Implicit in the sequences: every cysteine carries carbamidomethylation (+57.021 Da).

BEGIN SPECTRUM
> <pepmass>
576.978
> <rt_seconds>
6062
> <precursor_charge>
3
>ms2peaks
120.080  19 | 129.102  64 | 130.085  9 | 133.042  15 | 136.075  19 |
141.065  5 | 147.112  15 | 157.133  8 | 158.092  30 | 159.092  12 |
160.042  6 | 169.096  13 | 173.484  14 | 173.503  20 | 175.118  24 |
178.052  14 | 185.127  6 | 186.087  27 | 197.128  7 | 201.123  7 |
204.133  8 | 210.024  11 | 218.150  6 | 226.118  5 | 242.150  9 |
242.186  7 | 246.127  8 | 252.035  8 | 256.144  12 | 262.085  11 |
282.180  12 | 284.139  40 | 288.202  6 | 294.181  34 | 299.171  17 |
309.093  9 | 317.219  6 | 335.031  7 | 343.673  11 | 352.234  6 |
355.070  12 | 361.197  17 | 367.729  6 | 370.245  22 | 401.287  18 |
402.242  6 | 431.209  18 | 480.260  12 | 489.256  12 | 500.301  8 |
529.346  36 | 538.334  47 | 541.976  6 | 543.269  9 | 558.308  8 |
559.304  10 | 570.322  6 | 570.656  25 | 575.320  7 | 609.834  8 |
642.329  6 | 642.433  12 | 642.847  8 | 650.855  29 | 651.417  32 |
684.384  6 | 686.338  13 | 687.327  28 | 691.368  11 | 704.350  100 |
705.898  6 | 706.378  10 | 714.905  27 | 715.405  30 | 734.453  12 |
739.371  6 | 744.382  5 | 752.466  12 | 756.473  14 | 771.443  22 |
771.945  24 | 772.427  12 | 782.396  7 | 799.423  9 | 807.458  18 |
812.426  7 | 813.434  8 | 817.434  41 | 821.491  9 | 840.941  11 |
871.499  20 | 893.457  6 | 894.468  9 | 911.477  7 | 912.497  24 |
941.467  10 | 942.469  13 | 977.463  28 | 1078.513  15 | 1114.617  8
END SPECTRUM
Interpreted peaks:
m/z 175.118: y1 +R
m/z 361.197: y2 +W
m/z 489.256: y3 +Q
m/z 704.350: y5 +QS
m/z 817.434: y6 +I
m/z 977.463: y7 +C
m/z 1078.513: y8 +T
m/z 370.245: b3 +KQI
m/z 538.334: b5 +PA
m/z 651.417: b6 +I
m/z 752.466: b7 +T
m/z 912.497: b8 +C
m/z 158.092: y1-NH3
m/z 686.338: y5-H2O
m/z 687.327: y5-NH3
m/z 343.673: y5-H2O(2+)
m/z 799.423: y6-H2O
m/z 120.080: b2-H2O(2+)
m/z 352.234: b3-H2O
m/z 734.453: b7-H2O
m/z 367.729: b7-H2O(2+)
m/z 282.180: int. IPA
m/z 133.042: immonium C(cam)
m/z 159.092: immonium W
Top hit: KQIPAITCIQSQWR 0.98
Modifications: only the fixed ones
Chemical formula: C76H125N23O21S
Calculated mass: 1727.9141 Da
Intensity explained: 36%
Bonds covered: 9 of 13
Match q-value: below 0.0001
Protein: Ras GTPase-activating-like protein IQGAP1 (Iqgap1, Q9JKF1)
Protein's organism: Mus musculus
Precursor neutral mass: 1727.912 Da
Residues the ladder does not order: K1-I3, P4-A5, Q10-S11

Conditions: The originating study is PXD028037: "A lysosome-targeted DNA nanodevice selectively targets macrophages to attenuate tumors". Species: Mus musculus. The proteins underwent trypsin digestion. Fragment spectra were generated by HCD and measured on Orbitrap Fusion Lumos.